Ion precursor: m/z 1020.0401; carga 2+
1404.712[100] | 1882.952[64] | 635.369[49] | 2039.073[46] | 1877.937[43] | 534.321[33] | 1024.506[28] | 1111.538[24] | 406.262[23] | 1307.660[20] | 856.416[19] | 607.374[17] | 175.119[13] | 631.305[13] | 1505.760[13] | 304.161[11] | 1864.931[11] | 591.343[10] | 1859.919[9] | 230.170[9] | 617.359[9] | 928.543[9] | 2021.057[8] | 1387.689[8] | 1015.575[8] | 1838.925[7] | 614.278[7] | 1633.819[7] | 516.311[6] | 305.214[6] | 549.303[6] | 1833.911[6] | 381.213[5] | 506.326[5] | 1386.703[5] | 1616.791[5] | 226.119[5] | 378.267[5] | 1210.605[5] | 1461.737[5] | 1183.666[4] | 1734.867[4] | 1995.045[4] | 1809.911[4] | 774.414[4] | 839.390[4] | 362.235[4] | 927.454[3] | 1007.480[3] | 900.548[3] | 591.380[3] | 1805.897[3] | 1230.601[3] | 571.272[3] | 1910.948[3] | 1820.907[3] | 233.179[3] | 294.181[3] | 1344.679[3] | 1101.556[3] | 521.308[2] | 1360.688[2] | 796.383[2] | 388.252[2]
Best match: (tmtpro)-TQTPPVSPAPQPTEER (99%)
Mods: a TMTpro tag on the N-terminus
Formula: C82[13C]7H144N22[15N]2O30
Theoretical neutral mass: 2038.0656 Da
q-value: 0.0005
Measured neutral mass: 2038.066 Da
Residues whose order the peaks leave open: P10-Q11, P12-E14
Peak identities: y1 at 175.119, int. PQ at 226.119, int. PPV at 294.181, y2 at 304.161, cleaved tag at 305.214, a1 at 378.267, int. PPVS at 381.213, b1 at 406.262, a2 at 506.326, b2-H2O at 516.311, b2 at 534.321, int. PPVSPA at 549.303, a3 at 607.374, y5-NH3 at 614.278, b3-H2O at 617.359, y5 at 631.305, b3 at 635.369, y7-NH3 at 839.390, y7 at 856.416, a6 at 900.548, y8 at 927.454, b6 at 928.543, y9-NH3 at 1007.480, b7 at 1015.575, y9 at 1024.506, y10 at 1111.538, b9 at 1183.666, y11 at 1210.605, y12 at 1307.660, y13-H2O at 1386.703, y13-NH3 at 1387.689, y13 at 1404.712, y14 at 1505.760, y15-NH3 at 1616.791, y15 at 1633.819, precursor at 2039.073

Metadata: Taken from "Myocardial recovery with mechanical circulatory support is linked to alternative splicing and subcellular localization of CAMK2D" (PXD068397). Derived from Homo sapiens. The peptides come from proteins digested with trypsin. The data come from Q Exactive HF-X. The peak lists were processed by MaxQuant, which moves fragments of known charge to their 1+ m/z.